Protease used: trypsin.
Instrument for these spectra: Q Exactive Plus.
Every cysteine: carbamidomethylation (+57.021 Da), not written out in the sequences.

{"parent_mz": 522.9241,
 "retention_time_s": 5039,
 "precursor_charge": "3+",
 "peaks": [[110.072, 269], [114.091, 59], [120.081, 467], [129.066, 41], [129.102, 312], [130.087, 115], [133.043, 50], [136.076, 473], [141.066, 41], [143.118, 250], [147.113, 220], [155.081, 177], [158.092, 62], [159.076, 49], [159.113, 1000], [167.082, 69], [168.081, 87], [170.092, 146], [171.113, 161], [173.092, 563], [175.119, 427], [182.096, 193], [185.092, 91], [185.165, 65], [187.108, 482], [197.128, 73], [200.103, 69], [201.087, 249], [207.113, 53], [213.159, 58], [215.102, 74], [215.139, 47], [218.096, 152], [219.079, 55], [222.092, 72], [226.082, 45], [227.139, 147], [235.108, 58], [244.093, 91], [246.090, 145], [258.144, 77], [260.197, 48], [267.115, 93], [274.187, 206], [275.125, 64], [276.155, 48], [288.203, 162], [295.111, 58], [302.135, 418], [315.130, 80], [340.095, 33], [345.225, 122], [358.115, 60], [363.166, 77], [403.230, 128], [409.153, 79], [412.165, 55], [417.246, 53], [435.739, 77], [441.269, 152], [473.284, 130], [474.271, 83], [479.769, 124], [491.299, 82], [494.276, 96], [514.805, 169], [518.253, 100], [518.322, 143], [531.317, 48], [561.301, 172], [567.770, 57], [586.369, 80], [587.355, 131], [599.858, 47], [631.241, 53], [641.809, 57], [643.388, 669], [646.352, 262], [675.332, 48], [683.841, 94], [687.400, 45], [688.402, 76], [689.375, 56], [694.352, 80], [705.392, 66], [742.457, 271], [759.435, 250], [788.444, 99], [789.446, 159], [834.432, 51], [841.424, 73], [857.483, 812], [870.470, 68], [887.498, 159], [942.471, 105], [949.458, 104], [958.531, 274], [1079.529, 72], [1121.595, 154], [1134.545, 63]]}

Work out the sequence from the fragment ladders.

Converting the precursor at m/z 522.9241 (3+) to neutral mass gives 1565.750 Da.

y series from the C-terminal end, starting value H2O + H+ (19.018):
y1 175.119: +156.101 = R
y2 274.187: +99.068 = V
y3 403.230: +129.043 = E
y4 518.253: +115.023 = D
y5 646.352: +128.099 = K
y6 759.435: +113.083 = L/I
y7 887.498: +128.063 = Q
y8 958.531: +71.033 = A
y9 1121.595: +163.064 = Y
Intact peptide (MH+) less the final y ion: 445.16 = a gap, not read here

In the b series, reading runs from the N-terminus and begins at a proton (1.007):
b2 201.087: +200.080 = perhaps A + E (order unknown)
b3 315.130: +114.043 = N

Joining the ladders at b 315.130 and y 1121.595: 131.04 = M

So far the sequence reads <200.080>NMYAQLKDEVR, with masses in place of the unread parts. Each L may be isoleucine.

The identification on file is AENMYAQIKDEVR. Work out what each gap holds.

The gap of 200.080 is AE, calculated 200.080.
The peptide's calculated mass is 1565.751 Da.

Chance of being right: 99%
Peaks accounted for: 136.076 imm Y, 158.092 y1-NH3, 173.092 a2, 175.119 y1, 201.087 b2, 274.187 y2, 315.130 b3, 363.166 int. YAQ, 403.230 y3, 409.153 int. NMY, 435.739 y7-NH3^2, 479.769 y8^2, 518.253 y4, 561.301 y9^2, 646.352 y5, 675.332 y11-NH3^2, 683.841 y11^2, 759.435 y6, 870.470 y7-NH3, 887.498 y7, 958.531 y8, 1121.595 y9